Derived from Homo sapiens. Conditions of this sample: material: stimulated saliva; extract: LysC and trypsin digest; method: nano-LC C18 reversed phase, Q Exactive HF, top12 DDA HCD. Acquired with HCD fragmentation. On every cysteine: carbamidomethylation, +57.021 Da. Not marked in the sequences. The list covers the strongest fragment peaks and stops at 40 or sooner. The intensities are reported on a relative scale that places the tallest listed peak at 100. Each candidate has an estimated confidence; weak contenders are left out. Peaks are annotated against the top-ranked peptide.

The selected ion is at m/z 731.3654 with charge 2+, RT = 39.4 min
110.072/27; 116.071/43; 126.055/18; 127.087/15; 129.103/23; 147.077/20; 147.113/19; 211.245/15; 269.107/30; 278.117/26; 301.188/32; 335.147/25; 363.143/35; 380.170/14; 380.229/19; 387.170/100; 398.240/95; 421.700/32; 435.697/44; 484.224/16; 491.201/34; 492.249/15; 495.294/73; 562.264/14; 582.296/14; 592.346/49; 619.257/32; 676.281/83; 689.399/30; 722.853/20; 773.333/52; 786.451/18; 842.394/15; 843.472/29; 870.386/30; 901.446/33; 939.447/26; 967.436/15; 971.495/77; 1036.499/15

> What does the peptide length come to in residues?
It contains 15 residues.

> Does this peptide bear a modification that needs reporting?
Yes, the following: cyclisation to pyroglutamate on the N-terminus.

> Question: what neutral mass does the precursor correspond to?
1460.716 Da = 2 × (m/z − 1.00728).

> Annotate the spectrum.
y1	147.113
y3	301.188
y4	398.240
y5	495.294
y6	592.346
y7	689.399
y8	786.451
y9	843.472
b4	363.143
b5	491.201
b6	619.257
b7	676.281
b8	773.333
b8^2+	387.170
b9	870.386
b9^2+	435.697
b10	967.436
b10^2+	484.224
y1-18	129.103
y4-18	380.229
a4	335.147
a9	842.394
a10	939.447
p-17^2+	722.853
internal GGHQ	380.170
immonium H	110.072

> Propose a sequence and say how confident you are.
(-17.03)-QGGHQQGPPPPPPGK
Posterior probability: 0.99
Other contenders: n/a

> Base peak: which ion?
Ion b8^2+ is the peak at m/z 387.170: the first 8 residues (QGGHQQGP), charge 2+.

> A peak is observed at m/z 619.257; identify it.
m/z 619.257, ion b6, the first 6 residues (QGGHQQ), charge 1+.

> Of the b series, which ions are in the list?
b4, b5, b6, b7, b8, b9 and b10.

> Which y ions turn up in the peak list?
y1, y3, y4, y5, y6, y7, y8 and y9.